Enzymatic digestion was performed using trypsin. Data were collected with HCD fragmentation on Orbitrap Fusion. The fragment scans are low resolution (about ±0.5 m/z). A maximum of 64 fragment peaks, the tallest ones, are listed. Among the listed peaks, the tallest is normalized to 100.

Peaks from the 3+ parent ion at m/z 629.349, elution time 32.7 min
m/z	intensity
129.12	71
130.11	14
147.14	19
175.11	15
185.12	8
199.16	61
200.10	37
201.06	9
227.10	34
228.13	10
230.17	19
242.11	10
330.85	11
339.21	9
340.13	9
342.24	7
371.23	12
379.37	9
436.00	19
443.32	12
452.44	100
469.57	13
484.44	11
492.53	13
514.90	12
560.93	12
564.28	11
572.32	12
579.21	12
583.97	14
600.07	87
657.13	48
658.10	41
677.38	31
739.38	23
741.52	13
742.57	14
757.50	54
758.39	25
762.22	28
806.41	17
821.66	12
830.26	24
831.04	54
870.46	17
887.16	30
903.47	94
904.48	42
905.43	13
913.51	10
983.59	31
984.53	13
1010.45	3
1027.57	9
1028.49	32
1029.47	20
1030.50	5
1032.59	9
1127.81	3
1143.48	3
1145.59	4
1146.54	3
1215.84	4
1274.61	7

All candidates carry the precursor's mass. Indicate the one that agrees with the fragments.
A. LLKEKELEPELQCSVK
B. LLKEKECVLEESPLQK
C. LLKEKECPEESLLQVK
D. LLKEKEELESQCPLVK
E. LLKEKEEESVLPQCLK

A fits best. Series b and y, matched ions: 20 for A, 13 for B, 11 for C, 16 for D and 13 for E.

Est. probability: 99%
Explained peaks:
y1 147.14
y5 564.28
y6 677.38
y6²⁺ 339.21
y7 806.41
y8 903.47
y8²⁺ 452.44
y9 1032.59
y10 1145.59
y11 1274.61
y14²⁺ 830.26
y15²⁺ 887.16
b2 227.10
b6 741.52
b6²⁺ 371.23
b8 983.59
b8²⁺ 492.53
b15²⁺ 870.46
y1-H2O 129.12
y8-H2O²⁺ 443.32
y13-H2O²⁺ 757.50
a2 199.16
b4 or b12³⁺ 484.44
y8 isotope 904.48
b8 isotope 984.53
y10 isotope 1146.54